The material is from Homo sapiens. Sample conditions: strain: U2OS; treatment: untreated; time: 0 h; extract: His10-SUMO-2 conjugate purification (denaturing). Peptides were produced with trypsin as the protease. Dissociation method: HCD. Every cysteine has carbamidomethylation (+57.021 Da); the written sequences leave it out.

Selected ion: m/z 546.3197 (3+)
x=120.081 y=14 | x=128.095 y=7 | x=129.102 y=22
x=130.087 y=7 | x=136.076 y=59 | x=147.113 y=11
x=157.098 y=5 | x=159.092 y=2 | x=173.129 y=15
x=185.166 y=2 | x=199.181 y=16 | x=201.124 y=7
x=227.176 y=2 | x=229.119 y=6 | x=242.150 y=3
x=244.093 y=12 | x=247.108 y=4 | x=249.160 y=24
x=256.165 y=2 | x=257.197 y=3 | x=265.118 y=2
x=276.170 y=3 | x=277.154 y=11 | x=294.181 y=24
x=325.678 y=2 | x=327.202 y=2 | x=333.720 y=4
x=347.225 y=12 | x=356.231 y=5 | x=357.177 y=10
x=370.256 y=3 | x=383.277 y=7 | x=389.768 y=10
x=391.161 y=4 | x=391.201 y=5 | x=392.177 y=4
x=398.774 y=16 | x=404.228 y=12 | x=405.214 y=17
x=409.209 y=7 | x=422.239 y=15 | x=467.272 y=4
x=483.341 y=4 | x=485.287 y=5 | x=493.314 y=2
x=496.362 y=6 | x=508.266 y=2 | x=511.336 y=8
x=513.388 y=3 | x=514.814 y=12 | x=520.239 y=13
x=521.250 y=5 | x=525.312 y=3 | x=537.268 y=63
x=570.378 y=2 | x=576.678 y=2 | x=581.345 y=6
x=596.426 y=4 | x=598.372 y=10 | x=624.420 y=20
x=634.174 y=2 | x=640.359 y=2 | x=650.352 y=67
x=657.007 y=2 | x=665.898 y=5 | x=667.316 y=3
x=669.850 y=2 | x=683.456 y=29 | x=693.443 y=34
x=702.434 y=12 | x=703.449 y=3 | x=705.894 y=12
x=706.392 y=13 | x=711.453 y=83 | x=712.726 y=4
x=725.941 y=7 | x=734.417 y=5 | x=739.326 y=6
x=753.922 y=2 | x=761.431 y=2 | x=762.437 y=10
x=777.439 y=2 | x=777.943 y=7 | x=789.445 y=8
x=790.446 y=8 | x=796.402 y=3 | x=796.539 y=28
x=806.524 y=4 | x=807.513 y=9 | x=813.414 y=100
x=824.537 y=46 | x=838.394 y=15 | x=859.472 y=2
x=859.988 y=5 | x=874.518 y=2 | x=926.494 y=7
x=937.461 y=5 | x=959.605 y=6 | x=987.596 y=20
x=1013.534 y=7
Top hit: LIRLQSLYIDQFK (prob. 99%)
Chemical formula: C77H125N19O20; Precursor error: +1.5 ppm; Intensity explained: 77%; Bonds covered: 12 of 12; Precursor neutral mass: 1635.937 Da; Order not shown by the fragments: none
Peaks accounted for:
y6: 813.414
b6: 711.453
y5: 650.352
y4: 537.268
immonium Y: 136.076
b7: 824.537
b6-H2O: 693.443
a6: 683.456
a7: 796.539
y2: 294.181
y1-H2O: 129.102
b8: 987.596
b5: 624.420
y3-NH3: 405.214
a2: 199.181
y3: 422.239
int. SL-CO: 173.129
immonium F: 120.081
y11^2+i: 706.392
y4-NH3: 520.239
int. DQ: 244.093
y3-H2O: 404.228
b6-H2O^2: 347.225
y11^2: 705.894
y2-NH3: 277.154
y1: 147.113
int. IDQ: 357.177
y12^2: 762.437
b7-NH3: 807.513
int. IRLQ: 511.336
b3: 383.277
y1-NH3: 130.087
y7: 926.494
y8: 1013.534
int. SL: 201.124
a8: 959.605
b4: 496.362
int. ID: 229.119
b6^2: 356.231
int. RLQS: 485.287
int. DQF: 391.161
b7-H2O: 806.524
a5: 596.426
y2-H2O: 276.170
int. LQ: 242.150
y12-NH3^2: 753.922
b2: 227.176
y5^2: 325.678